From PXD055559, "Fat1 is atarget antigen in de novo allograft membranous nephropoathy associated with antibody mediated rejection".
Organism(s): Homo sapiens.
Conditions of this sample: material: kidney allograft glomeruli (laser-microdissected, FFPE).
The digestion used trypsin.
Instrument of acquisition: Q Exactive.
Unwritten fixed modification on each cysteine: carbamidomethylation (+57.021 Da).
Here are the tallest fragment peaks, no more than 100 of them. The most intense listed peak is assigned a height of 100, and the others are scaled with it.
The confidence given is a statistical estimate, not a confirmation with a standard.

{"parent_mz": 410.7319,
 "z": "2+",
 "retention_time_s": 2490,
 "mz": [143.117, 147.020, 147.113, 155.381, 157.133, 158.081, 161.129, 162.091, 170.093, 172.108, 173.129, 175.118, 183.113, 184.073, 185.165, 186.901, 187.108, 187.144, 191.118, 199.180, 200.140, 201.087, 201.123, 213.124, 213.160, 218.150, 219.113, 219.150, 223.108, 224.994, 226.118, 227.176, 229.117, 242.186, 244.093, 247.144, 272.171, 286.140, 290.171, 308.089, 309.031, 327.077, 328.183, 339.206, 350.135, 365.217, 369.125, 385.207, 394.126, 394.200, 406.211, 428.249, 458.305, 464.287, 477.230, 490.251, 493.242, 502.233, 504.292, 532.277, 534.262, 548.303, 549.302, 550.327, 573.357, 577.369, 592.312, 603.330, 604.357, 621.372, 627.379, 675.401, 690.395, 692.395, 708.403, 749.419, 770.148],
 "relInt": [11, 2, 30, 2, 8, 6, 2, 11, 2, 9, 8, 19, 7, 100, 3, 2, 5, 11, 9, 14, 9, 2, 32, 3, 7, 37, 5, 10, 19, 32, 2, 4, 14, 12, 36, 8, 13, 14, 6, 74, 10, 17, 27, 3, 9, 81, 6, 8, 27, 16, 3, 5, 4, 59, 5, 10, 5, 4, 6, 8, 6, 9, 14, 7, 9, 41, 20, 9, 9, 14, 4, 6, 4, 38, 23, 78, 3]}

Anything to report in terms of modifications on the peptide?
Negative.

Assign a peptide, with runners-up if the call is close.
- AGDLVFAK (confident, 99%)

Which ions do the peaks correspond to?
147.113 y1, 200.140 y2-18, 201.123 y2-17, 218.150 y2, 244.093 b3, 286.140 int. GDL, 365.217 y3, 385.207 int. GDLV, 464.287 y4, 577.369 y5, 692.395 y6, 749.419 y7

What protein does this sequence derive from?
Hepatoma-derived growth factor-related protein 3 (HDGFL3, Q9Y3E1), residues 11 to 18.

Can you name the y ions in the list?
y1, y2, y3, y4, y5, y6 and y7.

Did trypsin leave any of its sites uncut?
None were missed.